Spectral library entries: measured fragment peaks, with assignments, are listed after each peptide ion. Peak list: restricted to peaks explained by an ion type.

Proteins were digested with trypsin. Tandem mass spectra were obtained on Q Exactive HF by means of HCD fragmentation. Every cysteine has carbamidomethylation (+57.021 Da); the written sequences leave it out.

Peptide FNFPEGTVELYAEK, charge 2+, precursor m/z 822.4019
120.080   3997 <immonium F>
129.102   1465 <y1-H2O>
130.086   557 <y1-NH3>
136.076   699 <immonium Y>
147.112   614 <y1>
215.138   920 <int EL-CO>
227.103   786 <int PE>
234.121   1032 <a2>
243.134   622 <int EL>
245.092   1641 <b2-NH3>
262.118   8110 <b2>
409.187   1434 <b3>
510.259   542 <y4>
609.303   752 <y11-H2O^2>
618.310   4966 <y11^2>
623.337   1105 <y5>
691.838   2468 <y12^2>
752.374   829 <y6>
1009.515   2820 <y9>
1138.554   1451 <y10>
1235.609   10000 <y11>
1382.668   1114 <y12>
Conf.: very high

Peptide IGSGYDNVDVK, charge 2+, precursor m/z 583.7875
84.081   3342 <immonium K-NH3>
86.097   10000 <immonium L/I>
88.040   552 <immonium D>
129.102   6938 <y1-H2O>
130.086   1404 <y1-NH3>
136.076   2561 <immonium Y>
143.118   790 <a2>
145.060   573 <int GS>
147.112   2559 <y1>
171.112   3076 <b2>
246.181   1945 <y2>
258.146   721 <b3>
518.241   642 <y10-H2O^2>
574.318   907 <y5>
574.782   1692 <prec-H2O^2>
689.337   1747 <y6>
852.393   908 <y7>
909.426   1757 <y8>
996.454   1748 <y9>
1035.475   924 <y10-H2O>
1053.477   4458 <y10>
Conf.: very high

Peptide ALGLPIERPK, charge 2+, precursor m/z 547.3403
84.045   209 <immonium E-H2O>
84.081   485 <immonium K-NH3>
86.097   2966 <immonium L/I>
102.055   139 <immonium E>
129.102   968 <y1-H2O>
130.086   157 <y1-NH3>
143.118   514 <int LG-CO>
147.113   278 <y1>
157.133   1604 <a2>
171.112   150 <int LG>
185.128   1594 <b2>
214.156   110 <a3>
242.149   4993 <b3>
244.165   132 <y2>
327.238   1862 <a4>
355.232   555 <b4>
370.226   2551 <y6^2>
400.266   258 <y3>
426.766   191 <y7^2>
455.277   195 <y8^2>
496.286   507 <int PIER>
511.820   193 <y9^2>
529.306   406 <y4>
642.385   400 <y5>
721.440   113 <y6-H2O>
722.413   258 <y6-NH3>
739.444   10000 <y6>
909.548   1466 <y8>
Conf.: very high

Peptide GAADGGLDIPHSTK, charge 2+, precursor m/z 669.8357
101.071   1131 <a2>
129.066   2532 <b2>
129.102   662 <y1-H2O>
147.113   798 <y1>
187.072   629 <int AD>
200.103   1444 <b3>
230.076   654 <int DGG>
235.120   682 <int PH>
244.093   445 <int ADG>
248.160   692 <y2>
301.115   667 <int ADGG>
315.129   1145 <b4>
335.191   1694 <y3>
343.162   602 <int DGGL>
411.161   402 <b6-H2O>
429.171   419 <b6>
472.250   753 <y4>
512.774   783 <y10^2>
524.248   390 <b7-H2O>
551.291   1002 <y5-H2O>
569.303   10000 <y5>
605.809   1023 <y12^2>
639.276   614 <b8-H2O>
657.285   734 <b8>
660.826   691 <prec-H2O^2>
661.316   442 <prec-NH3^2>
682.388   2593 <y6>
752.362   2576 <b9-H2O>
770.369   520 <b9>
797.413   3494 <y7>
910.497   1387 <y8>
967.519   1604 <y9>
1004.482   528 <b11>
1024.542   3623 <y10>
1139.569   2400 <y11>
1210.603   480 <y12>
Conf.: very high

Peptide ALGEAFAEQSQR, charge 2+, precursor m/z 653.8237
101.071   321 <immonium Q>
102.055   421 <immonium E>
120.081   1233 <immonium F>
129.112   391 <immonium R>
157.133   6567 <a2>
159.076   697 <int GE-CO>
175.118   1843 <y1>
185.128   3562 <b2>
187.071   2177 <int GE>
191.118   275 <int AF-CO>
201.087   452 <int EA>
219.112   441 <int AF>
242.149   2081 <b3>
258.108   2240 <int EQ>
300.155   685 <int LGE>
303.176   344 <y2>
329.147   721 <int AEQ>
343.198   832 <a4>
371.191   1379 <b4>
405.173   331 <int GEAF>
414.236   540 <a5>
424.219   307 <b5-H2O>
442.229   536 <b5>
552.758   336 <y10-H2O^2>
589.293   517 <b6>
644.822   1042 <prec-H2O^2>
645.306   370 <prec-NH3^2>
718.346   8975 <y6>
865.413   9541 <y7>
936.452   7754 <y8>
1065.489   1364 <y9>
1104.500   347 <y10-H2O>
1105.502   407 <y10-H2O+i>
1122.514   10000 <y10>
Conf.: very high

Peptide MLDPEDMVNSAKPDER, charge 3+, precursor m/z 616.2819
175.119   1383 <y1>
185.092   875 <int DP-CO>
199.107   1067 <int PE-CO>
213.086   1102 <int DP>
217.136   10000 <a2>
227.101   1326 <int PE>
229.117   576 <int LD>
245.131   2632 <b2>
304.161   6509 <y2>
342.130   2349 <int DPE>
360.157   2437 <b3>
457.155   970 <int DPED>
458.726   470 <y8^2>
473.169   1011 <int PEDM>
496.562   1836 <y13^3>
516.240   3862 <y4>
572.238   554 <int PEDMV>
573.778   760 <y10^2>
631.293   1014 <y11^2>
631.797   1412 <y11^2+i>
644.333   980 <y5>
695.815   1711 <y12^2>
715.370   789 <y6>
735.328   578 <y13-H2O^2>
735.829   906 <y13-NH3^2>
744.341   9653 <y13^2>
801.855   4155 <y14^2>
858.389   922 <y15^2>
899.417   631 <y8-NH3>
916.445   4072 <y8>
1015.518   1539 <y9>
1146.547   890 <y10>
1261.580   1017 <y11>
1390.631   503 <y12>
Conf.: very high